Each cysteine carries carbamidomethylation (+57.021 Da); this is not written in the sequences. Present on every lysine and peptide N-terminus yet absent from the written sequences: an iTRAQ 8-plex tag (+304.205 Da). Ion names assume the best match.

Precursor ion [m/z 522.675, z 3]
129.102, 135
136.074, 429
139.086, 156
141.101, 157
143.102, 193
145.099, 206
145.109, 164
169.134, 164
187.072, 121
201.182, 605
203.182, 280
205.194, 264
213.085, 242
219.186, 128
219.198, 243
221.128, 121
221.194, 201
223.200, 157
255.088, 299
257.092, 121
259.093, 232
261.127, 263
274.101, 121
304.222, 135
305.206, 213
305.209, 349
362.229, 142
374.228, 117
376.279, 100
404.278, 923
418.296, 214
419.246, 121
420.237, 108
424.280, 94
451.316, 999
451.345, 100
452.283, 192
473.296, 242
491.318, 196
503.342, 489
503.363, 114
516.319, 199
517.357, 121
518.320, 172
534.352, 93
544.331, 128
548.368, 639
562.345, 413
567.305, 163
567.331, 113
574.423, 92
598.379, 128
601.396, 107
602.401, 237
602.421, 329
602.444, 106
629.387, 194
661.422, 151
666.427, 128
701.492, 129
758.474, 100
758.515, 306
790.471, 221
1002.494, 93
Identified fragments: 305.209: tag ion | 376.279: a1 | 404.278: b1 | 451.316: y1 | 503.342: b2 | 548.368: y2 | 574.423: a3 | 602.421: b3 | 701.492: b4 | 758.515: b5
Peptide: VVVVGIFPK - 99%
Modifications: only the fixed ones; Elemental formula: C62[13C]14H128N16[15N]2O16; Calculated mass: 1565.0166 Da; Matched intensity: 31%; Cleavages seen: 7 of 8; Observed mass: 1565.003 Da; Residues the ladder does not order: I6-F7

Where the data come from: The sample material stems from Arachis hypogaea. Digestion of the proteins employed trypsin. Measurements were performed with TripleTOF 5600 as the instrument.